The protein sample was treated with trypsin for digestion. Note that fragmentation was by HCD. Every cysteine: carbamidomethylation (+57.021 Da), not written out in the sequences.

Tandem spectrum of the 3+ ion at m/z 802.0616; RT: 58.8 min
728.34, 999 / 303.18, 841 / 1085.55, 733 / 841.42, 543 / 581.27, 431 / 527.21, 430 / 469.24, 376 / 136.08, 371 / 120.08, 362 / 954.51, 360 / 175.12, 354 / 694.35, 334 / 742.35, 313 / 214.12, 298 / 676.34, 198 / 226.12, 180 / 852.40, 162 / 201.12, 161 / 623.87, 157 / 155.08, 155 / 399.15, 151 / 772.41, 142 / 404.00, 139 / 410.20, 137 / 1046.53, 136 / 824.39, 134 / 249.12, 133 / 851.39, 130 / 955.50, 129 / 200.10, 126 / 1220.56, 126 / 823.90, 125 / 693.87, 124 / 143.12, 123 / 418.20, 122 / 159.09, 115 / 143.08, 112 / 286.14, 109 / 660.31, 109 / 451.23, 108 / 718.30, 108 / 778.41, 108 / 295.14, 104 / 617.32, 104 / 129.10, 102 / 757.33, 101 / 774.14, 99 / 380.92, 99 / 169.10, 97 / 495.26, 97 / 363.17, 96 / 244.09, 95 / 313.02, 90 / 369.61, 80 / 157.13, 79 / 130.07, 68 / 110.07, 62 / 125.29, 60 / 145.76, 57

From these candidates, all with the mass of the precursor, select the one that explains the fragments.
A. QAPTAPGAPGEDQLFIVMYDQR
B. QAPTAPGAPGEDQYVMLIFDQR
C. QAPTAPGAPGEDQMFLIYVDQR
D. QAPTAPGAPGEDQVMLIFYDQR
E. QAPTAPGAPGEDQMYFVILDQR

Result: D, QAPTAPGAPGEDQVMLIFYDQR.

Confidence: very high, 99%
Matched peaks:
175.12: y1
303.18: y2
418.20: y3
581.27: y4
728.34: y5
841.42: y6
954.51: y7
1085.55: y8
200.10: b2
469.24: b5
694.35: b8
1220.56: b13
824.39: y6-NH3
451.23: b5-H2O
676.34: b8-H2O
155.08: internal PG
169.10: internal AP
226.12: internal APG
244.09: internal DQ
399.15: internal PGED
495.26: internal PTAPGA
527.21: internal PGEDQ
120.08: F immonium
136.08: Y immonium